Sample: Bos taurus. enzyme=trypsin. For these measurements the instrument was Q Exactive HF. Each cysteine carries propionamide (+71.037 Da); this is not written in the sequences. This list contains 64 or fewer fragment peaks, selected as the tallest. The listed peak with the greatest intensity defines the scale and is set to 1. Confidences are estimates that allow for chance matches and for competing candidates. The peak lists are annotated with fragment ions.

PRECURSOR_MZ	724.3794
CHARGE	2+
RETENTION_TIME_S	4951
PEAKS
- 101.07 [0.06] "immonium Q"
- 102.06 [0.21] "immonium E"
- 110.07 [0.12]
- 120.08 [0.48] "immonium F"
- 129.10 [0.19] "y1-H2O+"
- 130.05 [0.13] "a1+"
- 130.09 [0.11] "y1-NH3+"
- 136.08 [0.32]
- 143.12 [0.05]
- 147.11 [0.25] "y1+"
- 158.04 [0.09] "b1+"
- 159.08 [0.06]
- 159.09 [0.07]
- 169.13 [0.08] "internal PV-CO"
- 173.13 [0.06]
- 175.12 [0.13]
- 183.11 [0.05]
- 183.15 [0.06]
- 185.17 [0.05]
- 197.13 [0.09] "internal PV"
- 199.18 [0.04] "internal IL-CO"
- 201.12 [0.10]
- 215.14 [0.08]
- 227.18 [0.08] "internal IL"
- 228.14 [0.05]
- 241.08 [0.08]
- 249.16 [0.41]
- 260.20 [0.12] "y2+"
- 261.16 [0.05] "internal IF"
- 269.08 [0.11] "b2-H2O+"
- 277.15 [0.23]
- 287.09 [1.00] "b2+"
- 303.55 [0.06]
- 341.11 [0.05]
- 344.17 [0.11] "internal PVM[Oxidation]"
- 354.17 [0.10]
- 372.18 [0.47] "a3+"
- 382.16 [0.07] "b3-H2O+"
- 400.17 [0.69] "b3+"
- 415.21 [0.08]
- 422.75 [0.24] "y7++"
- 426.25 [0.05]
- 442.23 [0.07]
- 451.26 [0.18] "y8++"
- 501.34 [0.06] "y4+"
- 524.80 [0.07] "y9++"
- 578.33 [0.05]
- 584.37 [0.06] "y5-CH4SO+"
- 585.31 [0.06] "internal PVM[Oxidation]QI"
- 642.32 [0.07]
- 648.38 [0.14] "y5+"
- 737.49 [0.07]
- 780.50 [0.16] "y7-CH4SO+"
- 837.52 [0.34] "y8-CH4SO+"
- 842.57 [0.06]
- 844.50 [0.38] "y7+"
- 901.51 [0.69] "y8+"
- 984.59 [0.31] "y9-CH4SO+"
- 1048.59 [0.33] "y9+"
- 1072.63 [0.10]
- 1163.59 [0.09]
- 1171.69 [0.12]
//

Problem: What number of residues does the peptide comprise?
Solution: The peptide has 12 residues.

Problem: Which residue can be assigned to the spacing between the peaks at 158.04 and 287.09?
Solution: Delta = 129.05; match: glutamate (E) (residue mass 129.04).

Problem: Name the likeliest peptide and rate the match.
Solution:
* [Formyl]-EEIFGPVM[Oxidation]QILK (probable)

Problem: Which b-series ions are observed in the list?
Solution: b1, b2 and b3.

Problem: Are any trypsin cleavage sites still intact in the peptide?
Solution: Zero missed sites.

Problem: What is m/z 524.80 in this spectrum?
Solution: The ion y9++ accounts for m/z 524.80: the last 9 residues (FGPVMQILK), charge 2+.

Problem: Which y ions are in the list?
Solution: y1, y2, y4, y5, y7, y8 and y9.